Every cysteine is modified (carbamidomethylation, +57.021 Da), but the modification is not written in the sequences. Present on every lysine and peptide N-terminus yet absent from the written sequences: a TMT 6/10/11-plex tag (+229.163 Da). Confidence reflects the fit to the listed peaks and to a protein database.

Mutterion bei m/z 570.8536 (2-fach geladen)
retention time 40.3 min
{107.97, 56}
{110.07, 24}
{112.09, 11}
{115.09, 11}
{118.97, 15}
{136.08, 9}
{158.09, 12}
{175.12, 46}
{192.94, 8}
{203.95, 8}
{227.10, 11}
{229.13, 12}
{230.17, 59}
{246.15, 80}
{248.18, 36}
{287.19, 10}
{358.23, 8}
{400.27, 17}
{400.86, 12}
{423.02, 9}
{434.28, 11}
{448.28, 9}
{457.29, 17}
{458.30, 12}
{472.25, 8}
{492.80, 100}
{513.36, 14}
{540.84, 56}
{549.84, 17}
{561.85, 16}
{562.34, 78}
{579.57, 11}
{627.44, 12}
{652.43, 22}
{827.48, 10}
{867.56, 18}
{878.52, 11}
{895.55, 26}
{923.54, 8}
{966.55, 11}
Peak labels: 175.12 [y1 +R], 246.15 [y2 +A], 472.25 [y4 +PE], 287.19 [b1 +G], 400.27 [b2 +L], 513.36 [b3 +L], 895.55 [b6 +RPE], 448.28 [b6^2], 158.09 [y1-NH3], 229.13 [y2-NH3], 652.43 [b4-NH3], 878.52 [b6-NH3], 867.56 [a6], 561.85 [precursor-H2O^2], 562.34 [precursor-NH3^2], 112.09 [Imm-R-NH3], 230.17 [whole tag]
Putative peptide: GLLRPEAR
How sure: 0.98
Elemental formula: C47[13C]4H90N15[15N]O13 | Precursor error: -4.5 ppm | Explained intensity: 49% | Bonds covered: 6 of 7 | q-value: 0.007 | Protein: TBC1 domain family member 20 (Tbc1d20, Q9D9I4) | Organism: Mus musculus | Measured neutral mass: 1139.693 Da

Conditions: Sampled organism(s): Mus musculus. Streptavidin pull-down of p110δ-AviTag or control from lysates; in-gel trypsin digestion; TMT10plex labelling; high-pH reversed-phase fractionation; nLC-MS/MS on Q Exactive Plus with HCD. Experimental condition: material: CD4+ T cell blasts; extract: streptavidin affinity purification; mixed: p110δ-AviTag vs control pull-down, unstimulated vs TCR-stimulated. Protease for the digest: trypsin. Peptides were fragmented with HCD and the spectra were recorded on Q Exactive Plus.